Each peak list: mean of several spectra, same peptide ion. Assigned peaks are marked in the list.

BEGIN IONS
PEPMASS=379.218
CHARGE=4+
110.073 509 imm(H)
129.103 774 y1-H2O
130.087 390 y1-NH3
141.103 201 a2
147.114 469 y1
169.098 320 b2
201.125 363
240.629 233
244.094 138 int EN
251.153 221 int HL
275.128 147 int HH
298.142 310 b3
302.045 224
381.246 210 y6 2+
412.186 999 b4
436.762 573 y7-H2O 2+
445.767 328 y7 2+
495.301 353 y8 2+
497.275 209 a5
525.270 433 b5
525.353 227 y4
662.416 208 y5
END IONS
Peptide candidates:
- PAENIVEVHHLKK (99%)
Modified residues: none
Cleavages seen: 9 of 12
Protein: Uncharacterized ABC transporter ATP-binding protein YbbA (ybbA, P0A9T8)
Protein positions: 2-14
Organism: Escherichia coli
Order not fixed by the main ion series: P1-A2, H10-K12

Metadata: Sample from Escherichia coli. Fragmentation by HCD.